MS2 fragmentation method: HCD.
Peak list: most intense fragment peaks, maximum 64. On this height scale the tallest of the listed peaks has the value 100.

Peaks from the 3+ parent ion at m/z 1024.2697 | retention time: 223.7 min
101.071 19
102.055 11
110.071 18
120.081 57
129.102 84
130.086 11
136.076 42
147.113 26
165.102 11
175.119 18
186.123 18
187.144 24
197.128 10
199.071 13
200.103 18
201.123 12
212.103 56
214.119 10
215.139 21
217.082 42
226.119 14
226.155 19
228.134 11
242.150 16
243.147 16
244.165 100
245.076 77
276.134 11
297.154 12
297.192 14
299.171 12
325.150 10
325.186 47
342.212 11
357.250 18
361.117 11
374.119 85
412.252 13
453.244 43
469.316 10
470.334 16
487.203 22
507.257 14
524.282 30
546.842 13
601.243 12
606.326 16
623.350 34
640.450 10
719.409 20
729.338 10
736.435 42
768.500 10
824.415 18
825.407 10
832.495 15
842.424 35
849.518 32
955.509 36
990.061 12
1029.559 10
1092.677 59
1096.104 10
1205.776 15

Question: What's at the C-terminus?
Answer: The residue is lysine (K).

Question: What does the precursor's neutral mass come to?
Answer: 3069.787 Da, found by subtracting 1.00728 from the m/z and multiplying the difference by 3.

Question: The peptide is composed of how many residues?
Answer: Residues: 29.

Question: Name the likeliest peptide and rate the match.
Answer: DEELNKLLGKVTIAQGGVLPNIQAVLLPK
Estimated probability: 99%

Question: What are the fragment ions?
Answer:
  101.071 imm(Q)
  102.055 imm(E)
  129.102 y1-H2O
  130.086 y1-NH3
  147.113 y1
  186.123 int(GK)
  187.144 int(TI-CO)
  197.128 int(TI-H2O)
  200.103 int(AQ)
  201.123 int(VT)
  212.103 int(PN)
  214.119 int(GGV)
  215.139 int(TI)
  217.082 a2
  226.155 y2-H2O
  228.134 int(LN)
  242.150 int(IQ)
  243.147 int(NK)
  244.165 y2
  245.076 b2
  299.171 int(QAV)
  325.186 int(LPN)
  357.250 y3
  374.119 b3
  412.252 int(IQAV)
  453.244 int(PNIQ)
  469.316 int(LNKL)
  470.334 y4
  487.203 b4
  524.282 int(PNIQA)
  546.842 y10(2+)
  601.243 b5
  623.350 int(PNIQAV)
  729.338 b6
  768.500 y7
  824.415 b7-H2O
  842.424 b7
  955.509 b8
  990.061 b19(2+)
  1092.677 y10